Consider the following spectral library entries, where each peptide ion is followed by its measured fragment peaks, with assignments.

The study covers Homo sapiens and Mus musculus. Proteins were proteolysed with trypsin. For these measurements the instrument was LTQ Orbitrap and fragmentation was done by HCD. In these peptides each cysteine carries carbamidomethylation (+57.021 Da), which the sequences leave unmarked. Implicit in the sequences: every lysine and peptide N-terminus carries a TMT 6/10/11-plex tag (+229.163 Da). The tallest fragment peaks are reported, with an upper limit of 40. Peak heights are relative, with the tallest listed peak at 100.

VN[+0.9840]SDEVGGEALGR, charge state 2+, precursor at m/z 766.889
1378.67,7.3
1374.65,22.3
1357.62,7.3
1204.54,12.4 <y12>
1188.55,7.3 <b10>
1174.61,14.9
1117.52,15.9 <b9>
1089.51,40.1 <y11>
988.48,18.1 <b8>
931.45,9.9 <b7>
887.45,32.6 <y9>
874.43,13.3 <b6>
775.37,46.5 <b5>
758.41,19.2 <y8>
747.37,11.6 <a5>
659.35,10.9 <y7>
646.32,36.5 <b4>
447.13,8.2 <internal N[+0.9840]SDE>
444.27,25.2 <b2>
428.21,8.1
416.26,24.3 <y4>
376.28,7.7
359.21,11.9
331.22,15.8
329.24,11.5 <b1>
328.20,7.7 <y3-NH3>
315.13,8.4 <internal GGEA>
301.24,15.9 <a1>
274.19,11.5
272.17,7.2
244.09,11.3 <internal GGE>
232.14,8.7 <y2>
230.17,100.0 <intact tag>
215.11,13.5 <y2-NH3>
188.16,9.4
186.15,7.3
178.35,14.1
178.34,6.9
175.12,43.9 <y1>
158.09,19.9 <y1-NH3>
Chance of being right: 99%

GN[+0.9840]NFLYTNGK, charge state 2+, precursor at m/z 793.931
1428.73,7.5
1185.64,10.6 <y8>
1040.52,5.3 <b7>
939.47,13.5 <b6>
924.53,6.6 <y6>
911.48,8.1 <a6>
824.42,5.3
811.45,20.1 <y5>
776.41,26.6 <b5>
748.42,20.1 <a5>
730.42,6.1
663.33,37.7 <b4>
648.39,23.3 <y4>
635.33,39.4 <a4>
547.34,14.6 <y3>
516.26,34.1 <b3>
488.27,7.6 <a3>
473.33,6.3
471.31,8.2
433.30,23.1 <y2>
402.22,71.7 <b2>
376.28,25.0 <y1>
372.24,7.0
349.12,7.3
330.23,16.1
305.20,9.5
287.19,10.7 <b1>
253.13,5.8
248.18,15.9
235.12,5.0
230.17,100.0 <intact tag>
200.07,6.8
188.16,9.7
186.15,7.4
178.35,38.8
175.12,9.5
173.15,6.6
136.08,5.7 <immonium Y>
120.08,5.3 <immonium F>
110.07,12.0
Chance of being right: 99%

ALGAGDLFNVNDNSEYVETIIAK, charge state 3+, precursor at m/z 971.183
1416.73,6.4 <b12>
1301.70,5.0 <b11>
1205.73,4.6
1187.66,16.3 <b10>
1165.70,6.1 <y8>
1088.59,42.5 <b9>
1060.60,4.6 <a9>
1002.64,8.1 <y7>
974.55,35.5 <b8>
946.55,8.1 <a8>
939.55,12.2
903.57,16.2 <y6>
827.48,60.7 <b7>
774.53,14.1 <y5>
714.40,100.0 <b6>
673.48,12.7 <y4>
673.37,9.3
599.37,6.8 <b5>
594.33,6.3
560.40,58.8 <y3>
542.35,17.2 <b4>
471.31,13.3 <b3>
447.31,58.0 <y2>
414.29,14.8 <b2>
411.22,4.5
376.28,49.4 <y1>
301.21,13.2 <b1>
299.10,4.8
298.14,8.5
273.21,6.3 <a1>
262.12,8.0 <internal FN>
235.14,5.8
230.17,39.9 <intact tag>
230.08,6.2 <internal ND>
227.10,4.9
213.09,5.0
178.35,40.0
178.34,14.9
136.08,11.9 <immonium Y>
120.08,20.4 <immonium F>
Chance of being right: 99%